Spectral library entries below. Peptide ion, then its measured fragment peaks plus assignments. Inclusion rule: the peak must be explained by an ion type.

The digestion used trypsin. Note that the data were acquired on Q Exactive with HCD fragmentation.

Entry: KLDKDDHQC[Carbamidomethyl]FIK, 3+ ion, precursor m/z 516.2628
110.072 10 immonium H
120.081 10 immonium F
129.102 100 y1-H2O
130.087 33 y1-NH3
147.113 34 y1
474.224 8 y7(2+)
567.296 8 y4
570.760 7 b9(2+)
644.295 9 b10(2+)
653.307 10 y10(2+)
695.356 7 y5
Confidence: 99%

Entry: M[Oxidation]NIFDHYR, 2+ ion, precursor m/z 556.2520
110.072 100 immonium H
120.081 100 immonium F
136.076 73 immonium Y
175.120 61 y1
198.087 19 b2-CH4SO
262.086 27 b2
338.181 16 y2
475.243 46 y3
737.329 45 y5
850.420 22 y6
Confidence: 90%